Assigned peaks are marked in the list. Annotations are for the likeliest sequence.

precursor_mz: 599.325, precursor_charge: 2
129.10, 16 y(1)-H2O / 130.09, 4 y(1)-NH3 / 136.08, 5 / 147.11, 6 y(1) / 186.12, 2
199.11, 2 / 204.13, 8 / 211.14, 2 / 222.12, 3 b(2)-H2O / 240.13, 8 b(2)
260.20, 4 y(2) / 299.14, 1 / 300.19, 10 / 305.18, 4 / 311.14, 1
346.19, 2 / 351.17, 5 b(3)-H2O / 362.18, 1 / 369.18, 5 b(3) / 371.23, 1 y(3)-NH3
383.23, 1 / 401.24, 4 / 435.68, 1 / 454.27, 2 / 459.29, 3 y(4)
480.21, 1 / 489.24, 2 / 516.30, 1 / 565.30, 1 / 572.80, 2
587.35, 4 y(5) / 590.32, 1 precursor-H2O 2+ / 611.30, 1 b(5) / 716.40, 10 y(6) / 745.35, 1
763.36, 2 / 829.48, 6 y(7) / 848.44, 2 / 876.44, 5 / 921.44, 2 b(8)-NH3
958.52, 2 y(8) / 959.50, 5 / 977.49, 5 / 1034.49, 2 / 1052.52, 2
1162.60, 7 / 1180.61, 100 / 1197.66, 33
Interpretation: (pyro)-QKELEQAQLK - very high, 99%
Mods: cyclisation to pyroglutamate on the N-terminus | Calculated monoisotopic mass: 1196.6401 Da | Share of listed intensity explained: 28% | Bond coverage: 7 of 9 | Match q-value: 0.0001 | Residues the ladder does not order: Q1-K2, A7-Q8

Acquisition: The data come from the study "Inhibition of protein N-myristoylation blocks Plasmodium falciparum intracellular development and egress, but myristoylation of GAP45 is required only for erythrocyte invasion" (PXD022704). Material from Plasmodium falciparum 3D7 was analysed. Sample conditions: strain: 3D7; material: schizont-stage parasites (saponin-lysed infected erythrocytes); treatment: vehicle (DMSO); time: 11 hours labelling, 34 to 45 hours post-invasion; medium: RPMI 1640 with Albumax II; extract: YnMyr-labelled proteins, neutravidin enriched. Digestion was done with trypsin. The peptides were measured on Q Exactive.